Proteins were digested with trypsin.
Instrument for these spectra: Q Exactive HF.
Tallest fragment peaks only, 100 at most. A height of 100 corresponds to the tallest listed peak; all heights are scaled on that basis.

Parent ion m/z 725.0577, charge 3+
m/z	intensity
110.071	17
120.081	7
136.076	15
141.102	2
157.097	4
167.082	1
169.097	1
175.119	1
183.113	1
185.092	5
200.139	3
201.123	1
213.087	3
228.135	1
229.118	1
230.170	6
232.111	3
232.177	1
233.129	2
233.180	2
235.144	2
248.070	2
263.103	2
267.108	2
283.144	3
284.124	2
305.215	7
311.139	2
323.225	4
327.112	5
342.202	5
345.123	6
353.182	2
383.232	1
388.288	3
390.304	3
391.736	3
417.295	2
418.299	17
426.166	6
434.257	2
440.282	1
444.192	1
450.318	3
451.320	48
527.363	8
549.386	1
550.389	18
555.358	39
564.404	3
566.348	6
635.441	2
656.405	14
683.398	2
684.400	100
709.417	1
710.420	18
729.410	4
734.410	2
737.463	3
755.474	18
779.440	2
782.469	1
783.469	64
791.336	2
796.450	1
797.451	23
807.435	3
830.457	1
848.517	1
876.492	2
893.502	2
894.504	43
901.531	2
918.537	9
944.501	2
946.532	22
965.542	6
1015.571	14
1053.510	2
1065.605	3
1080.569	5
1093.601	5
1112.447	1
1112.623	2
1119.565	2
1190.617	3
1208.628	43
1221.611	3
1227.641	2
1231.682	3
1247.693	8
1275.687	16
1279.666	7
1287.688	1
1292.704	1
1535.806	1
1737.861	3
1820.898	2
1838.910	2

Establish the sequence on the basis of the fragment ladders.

The neutral mass of the precursor (m/z 725.0577, 3+) is 2172.151 Da.

y series, read from the C-terminus, starting from water plus a proton (19.018):
y1 451.320: +432.302 = K(+304.21)
y2 550.389: +99.069 = V
y3 710.420: +160.031 = C(+57.02)
y4 797.451: +87.031 = S
y5 894.504: +97.053 = P
y6 965.542: +71.038 = A
y7 1080.569: +115.027 = D
y8 1227.641: +147.072 = F
From the final y ion to the full peptide (MH+): 945.52 = a gap, not read here

Reading from the N-terminal end, the b series starts at a proton (1.007):
b1 418.299: +417.292 = L/I with the terminal +304.21
b2 555.358: +137.059 = H
b3 684.400: +129.042 = a gap consistent with E
b4 783.469: +99.069 = V
b5 946.532: +163.063 = Y
b6 1093.601: +147.069 = F
b7 1208.628: +115.027 = D
b8 1279.666: +71.038 = A

Reading, N- to C-terminus: [TMTpro]-LH[129.042 Da]VYFDAPSC[Carbamidomethyl]VK[TMTpro] (unresolved stretches are given as masses). Any L could be I.

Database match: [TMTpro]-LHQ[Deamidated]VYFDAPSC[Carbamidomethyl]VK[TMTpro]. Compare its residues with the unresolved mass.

Q[Deamidated] accounts for the 129.042 gap (calc. 129.043).
The whole peptide comes to 2172.153 Da, against 2172.151 measured.

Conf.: confident
Identified fragments:
110.071,immonium H
120.081,immonium F
136.076,immonium Y
141.102,internal AP-CO
157.097,internal PS-CO
167.082,internal PS-H2O
169.097,internal AP
185.092,internal PS
201.123,internal Q[Deamidated]V-CO
229.118,internal Q[Deamidated]V
248.070,internal SC[Carbamidomethyl]
263.103,internal FD
267.108,internal HQ[Deamidated]
283.144,internal YF-CO
284.124,internal DAP
305.215,cleaved tag
311.139,internal YF
327.112,internal PSC[Carbamidomethyl]-H2O
345.123,internal PSC[Carbamidomethyl]
383.232,b(4)-H2O++
390.304,a(1)
418.299,b(1)
426.166,internal YFD
444.192,internal PSC[Carbamidomethyl]V
451.320,y(1)
527.363,a(2)
550.389,y(2)
555.358,b(2)
656.405,a(3)
684.400,b(3)
710.420,y(3)
755.474,a(4)
779.440,y(4)-H2O
783.469,b(4)
797.451,y(4)
876.492,y(5)-H2O
894.504,y(5)
918.537,a(5)
946.532,b(5)
965.542,y(6)
1065.605,a(6)
1080.569,y(7)
1093.601,b(6)
1190.617,b(7)-H2O
1208.628,b(7)
1227.641,y(8)
1279.666,b(8)
1737.861,y(12)-H2O